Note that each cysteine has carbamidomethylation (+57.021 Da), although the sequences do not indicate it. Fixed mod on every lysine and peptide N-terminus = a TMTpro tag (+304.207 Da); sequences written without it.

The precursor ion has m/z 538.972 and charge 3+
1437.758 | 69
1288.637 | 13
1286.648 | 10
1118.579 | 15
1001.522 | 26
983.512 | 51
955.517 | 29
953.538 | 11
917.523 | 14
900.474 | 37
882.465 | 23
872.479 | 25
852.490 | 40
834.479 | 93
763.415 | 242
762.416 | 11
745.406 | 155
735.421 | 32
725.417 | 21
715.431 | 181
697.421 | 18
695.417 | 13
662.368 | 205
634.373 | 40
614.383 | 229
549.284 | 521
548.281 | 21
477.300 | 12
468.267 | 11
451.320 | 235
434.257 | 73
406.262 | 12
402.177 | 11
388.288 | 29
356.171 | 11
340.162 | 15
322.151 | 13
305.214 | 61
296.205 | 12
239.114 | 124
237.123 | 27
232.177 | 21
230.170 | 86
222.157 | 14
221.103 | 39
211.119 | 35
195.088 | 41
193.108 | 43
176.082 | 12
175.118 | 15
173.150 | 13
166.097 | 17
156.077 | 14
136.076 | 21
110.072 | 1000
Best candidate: EDITHTYK
How sure: 0.99
Molecular formula: C60[13C]14H117N13[15N]4O22 | Theoretical neutral mass: 1613.8910 Da | Matched intensity: 86% | Backbone bonds with an ion: 7 of 7 | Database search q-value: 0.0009 | Protein: Protein-glutamine gamma-glutamyltransferase 2 (TGM2, P21980) | Protein positions: 437-444 | Precursor neutral mass: 1613.894 Da
Peak identities: imm. H 110.072, imm. Y 136.076, TH-CO internal 211.119, TH-H2O internal 221.103, TH internal 239.114, intact tag 305.214, THT-H2O internal 322.151, THT internal 340.162, HTY internal 402.177, a(1)+ 406.262, b(1)+ 434.257, y(1)+ 451.320, y(5)-H2O++ 468.267, b(2)+ 549.284, y(2)+ 614.383, a(3)+ 634.373, b(3)+ 662.368, y(3)-H2O+ 697.421, y(3)+ 715.431, a(4)+ 735.421, b(4)-H2O+ 745.406, b(4)+ 763.415, y(4)-H2O+ 834.479, y(4)+ 852.490, a(5)+ 872.479, b(5)-H2O+ 882.465, b(5)+ 900.474, y(5)+ 953.538, b(6)-H2O+ 983.512, b(6)+ 1001.522

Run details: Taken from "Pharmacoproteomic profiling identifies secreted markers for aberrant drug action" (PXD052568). The specimen is from Homo sapiens. Secretome or cell samples prepared by SP3 with trypsin/LysC digestion, TMT or TMTpro labelling, and high-pH reversed-phase fractionation. Nano-LC C18 (50 cm) separation, data-dependent HCD on Q Exactive or Orbitrap Fusion Lumos. Recorded for this sample: strain: HepaRG. The protease here was trypsin.